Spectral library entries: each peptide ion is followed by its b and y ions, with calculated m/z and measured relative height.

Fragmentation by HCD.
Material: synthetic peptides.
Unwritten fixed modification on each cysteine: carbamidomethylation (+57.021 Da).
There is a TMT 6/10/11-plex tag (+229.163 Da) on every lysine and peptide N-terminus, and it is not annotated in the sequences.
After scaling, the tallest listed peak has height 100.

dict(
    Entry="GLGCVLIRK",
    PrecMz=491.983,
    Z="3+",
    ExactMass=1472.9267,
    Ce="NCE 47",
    peaks=[
    (266.692, 3, "y2++"),
    (287.192, 58, "b1"),
    (323.234, 3, "y3++"),
    (376.276, 97, "y1"),
    (379.776, 3, "y4++"),
    (400.276, 45, "b2"),
    (429.310, 9, "y5++"),
    (457.297, 76, "b3"),
    (532.377, 3, "y2"),
    (537.836, 6, "y7++"),
    (594.378, 3, "y8++"),
    (617.328, 100, "b4"),
    (716.396, 39, "b5"),
    (829.480, 18, "b6"),
    (942.564, 6, "b7"),
    (1074.666, 6, "y7")
]
)

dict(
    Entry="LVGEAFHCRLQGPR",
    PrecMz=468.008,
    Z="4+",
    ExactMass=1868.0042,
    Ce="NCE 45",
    peaks=[
    (175.119, 18, "y1"),
    (272.172, 7, "y2"),
    (329.193, 18, "y3"),
    (341.847, 7, "y8+++"),
    (343.254, 100, "b1"),
    (363.722, 4, "y6++"),
    (442.323, 39, "b2"),
    (443.737, 28, "y7++"),
    (457.252, 12, "y4"),
    (499.344, 61, "b3"),
    (512.267, 19, "y8++"),
    (570.336, 18, "y5"),
    (585.801, 6, "y9++"),
    (621.320, 4, "y10++"),
    (628.387, 59, "b4"),
    (699.424, 12, "b5"),
    (714.352, 3, "y12++"),
    (846.492, 2, "b6"),
    (886.468, 1, "y7")
]
)

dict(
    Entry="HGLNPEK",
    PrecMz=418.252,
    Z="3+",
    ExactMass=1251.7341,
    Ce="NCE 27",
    peaks=[
    (212.629, 9, "b2++"),
    (269.171, 12, "b3++"),
    (301.689, 100, "y3++"),
    (326.192, 48, "b4++"),
    (358.711, 5, "y4++"),
    (367.229, 10, "b1"),
    (374.719, 3, "b5++"),
    (376.276, 37, "y1"),
    (424.251, 28, "b2"),
    (505.318, 28, "y2"),
    (537.335, 34, "b3"),
    (602.371, 58, "y3"),
    (651.378, 49, "b4")
]
)

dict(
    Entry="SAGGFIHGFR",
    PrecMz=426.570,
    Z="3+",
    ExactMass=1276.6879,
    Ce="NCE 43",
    peaks=[
    (175.119, 40, "y1"),
    (258.638, 24, "y4++"),
    (317.202, 17, "b1"),
    (322.187, 5, "y2"),
    (379.209, 55, "y3"),
    (388.239, 17, "b2"),
    (445.261, 39, "b3"),
    (502.282, 100, "b4"),
    (516.268, 32, "y4"),
    (629.352, 5, "y5"),
    (649.351, 22, "b5"),
    (762.435, 2, "b6"),
    (890.463, 2, "y8")
]
)

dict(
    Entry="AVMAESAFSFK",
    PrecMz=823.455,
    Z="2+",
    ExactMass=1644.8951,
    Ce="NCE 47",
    peaks=[
    (301.207, 100, "b1"),
    (376.276, 19, "y1"),
    (400.276, 54, "b2"),
    (523.344, 7, "y2"),
    (531.316, 29, "b3"),
    (602.353, 13, "b4"),
    (610.376, 6, "y3"),
    (731.396, 12, "b5"),
    (757.445, 3, "y4"),
    (818.428, 7, "b6"),
    (828.482, 1, "y5"),
    (889.465, 3, "b7"),
    (915.514, 1, "y6")
]
)

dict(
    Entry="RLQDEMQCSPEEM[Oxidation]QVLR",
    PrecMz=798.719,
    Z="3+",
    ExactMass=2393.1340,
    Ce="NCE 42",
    peaks=[
    (175.119, 41, "y1"),
    (193.639, 6, "b1++"),
    (288.203, 9, "y2"),
    (314.211, 5, "b3++"),
    (371.724, 100, "b4++"),
    (386.271, 9, "b1"),
    (387.271, 9, "y3"),
    (436.245, 59, "b5++"),
    (499.355, 6, "b2"),
    (501.766, 18, "b6++"),
    (509.255, 2, "y8++"),
    (515.330, 10, "y4"),
    (565.795, 31, "b7++"),
    (627.414, 5, "b3"),
    (645.810, 10, "b8++"),
    (662.365, 2, "y5"),
    (689.326, 8, "b9++"),
    (742.441, 30, "b4"),
    (791.408, 2, "y6"),
    (802.374, 7, "b11++"),
    (866.895, 4, "b12++"),
    (871.484, 19, "b5"),
    (1002.524, 11, "b6"),
    (1017.503, 3, "y8"),
    (1104.535, 1, "y9"),
    (1130.583, 4, "b7"),
    (1290.613, 1, "b8")
]
)

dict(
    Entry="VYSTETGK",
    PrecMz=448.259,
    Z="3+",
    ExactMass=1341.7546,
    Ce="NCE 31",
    peaks=[
    (267.676, 7, "y3++"),
    (376.276, 20, "y1"),
    (433.297, 80, "y2"),
    (492.302, 83, "b2"),
    (534.345, 100, "y3"),
    (579.334, 19, "b3"),
    (663.387, 36, "y4"),
    (680.382, 10, "b4"),
    (764.435, 5, "y5"),
    (809.424, 5, "b5"),
    (851.467, 5, "y6")
]
)

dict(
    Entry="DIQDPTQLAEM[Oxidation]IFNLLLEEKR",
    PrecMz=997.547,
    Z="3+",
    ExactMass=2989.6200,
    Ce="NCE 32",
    peaks=[
    (175.119, 12, "y1"),
    (266.692, 11, "y2++"),
    (331.213, 8, "y3++"),
    (345.197, 24, "b1"),
    (395.735, 2, "y4++"),
    (452.277, 3, "y5++"),
    (458.281, 17, "b2"),
    (508.819, 2, "y6++"),
    (532.377, 8, "y2"),
    (565.361, 1, "y7++"),
    (586.340, 21, "b3"),
    (622.382, 1, "y8++"),
    (661.419, 5, "y3"),
    (695.916, 5, "y9++"),
    (701.367, 100, "b4"),
    (752.458, 6, "y10++"),
    (790.462, 7, "y4"),
    (825.976, 3, "y11++"),
    (890.497, 3, "y12++"),
    (899.467, 11, "b6"),
    (903.546, 13, "y5"),
    (1016.630, 14, "y6"),
    (1027.526, 22, "b7"),
    (1129.714, 8, "y7"),
    (1140.610, 13, "b8"),
    (1145.638, 13, "y17++"),
    (1211.647, 10, "b9"),
    (1243.757, 14, "y8"),
    (1323.722, 2, "y20++"),
    (1340.690, 9, "b10"),
    (1390.826, 19, "y9"),
    (1408.761, 3, "b20++"),
    (1503.910, 7, "y10")
]
)

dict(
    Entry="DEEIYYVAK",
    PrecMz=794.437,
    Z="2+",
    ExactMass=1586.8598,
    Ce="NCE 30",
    peaks=[
    (345.197, 51, "b1"),
    (376.276, 77, "y1"),
    (447.313, 100, "y2"),
    (474.240, 42, "b2"),
    (546.381, 58, "y3"),
    (603.282, 91, "b3"),
    (709.445, 61, "y4"),
    (716.366, 89, "b4"),
    (872.508, 69, "y5"),
    (879.430, 65, "b5"),
    (985.592, 26, "y6"),
    (1042.493, 42, "b6"),
    (1114.635, 16, "y7"),
    (1141.562, 35, "b7"),
    (1212.599, 19, "b8"),
    (1243.677, 13, "y8")
]
)

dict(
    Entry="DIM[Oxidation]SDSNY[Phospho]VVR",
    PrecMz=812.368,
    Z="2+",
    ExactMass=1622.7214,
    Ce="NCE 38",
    peaks=[
    (175.119, 71, "y1"),
    (274.187, 12, "y2"),
    (345.197, 100, "b1"),
    (373.256, 6, "y3"),
    (458.281, 33, "b2"),
    (605.317, 6, "b3"),
    (616.285, 4, "y4"),
    (692.349, 2, "b4"),
    (730.328, 5, "y5"),
    (807.376, 6, "b5"),
    (817.360, 58, "y6"),
    (894.408, 2, "b6"),
    (932.387, 9, "y7"),
    (1008.451, 4, "b7"),
    (1019.419, 11, "y8"),
    (1251.480, 1, "b8")
]
)

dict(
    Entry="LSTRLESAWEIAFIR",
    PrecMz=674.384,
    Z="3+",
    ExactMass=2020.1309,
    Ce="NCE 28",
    peaks=[
    (175.119, 78, "y1"),
    (288.203, 6, "y2"),
    (343.254, 6, "b1"),
    (344.221, 28, "b4++"),
    (400.763, 4, "b5++"),
    (435.271, 10, "y3"),
    (465.285, 66, "b6++"),
    (467.761, 11, "y7++"),
    (506.309, 15, "y4"),
    (508.801, 12, "b7++"),
    (544.319, 11, "b8++"),
    (619.393, 51, "y5"),
    (637.359, 18, "b9++"),
    (701.880, 100, "b10++"),
    (748.435, 19, "y6"),
    (758.422, 30, "b11++"),
    (793.941, 58, "b12++"),
    (839.949, 13, "y14++"),
    (867.475, 39, "b13++"),
    (924.017, 23, "b14++"),
    (934.515, 34, "y7"),
    (1005.552, 6, "y8"),
    (1092.584, 14, "y9")
]
)

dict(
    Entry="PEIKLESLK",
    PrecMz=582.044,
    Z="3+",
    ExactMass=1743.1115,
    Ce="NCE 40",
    peaks=[
    (327.223, 3, "b1"),
    (376.276, 100, "y1"),
    (456.266, 97, "b2"),
    (463.807, 56, "b4++"),
    (489.360, 31, "y2"),
    (520.349, 31, "b5++"),
    (569.350, 38, "b3"),
    (576.392, 98, "y3"),
    (584.871, 71, "b6++"),
    (588.392, 46, "y6++"),
    (628.387, 37, "b7++"),
    (644.934, 57, "y7++"),
    (684.929, 16, "b8++"),
    (705.434, 48, "y4"),
    (709.455, 13, "y8++"),
    (818.518, 43, "y5"),
    (926.608, 3, "b4"),
    (1168.734, 4, "b6"),
    (1175.776, 7, "y6")
]
)

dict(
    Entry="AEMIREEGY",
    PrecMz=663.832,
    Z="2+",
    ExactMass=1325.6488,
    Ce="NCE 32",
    peaks=[
    (182.081, 40, "y1"),
    (239.103, 40, "y2"),
    (301.207, 20, "b1"),
    (415.741, 40, "b5++"),
    (430.250, 60, "b2"),
    (544.784, 80, "b7++"),
    (561.290, 100, "b3"),
    (674.374, 80, "b4"),
    (897.413, 40, "y7"),
    (1026.456, 40, "y8")
]
)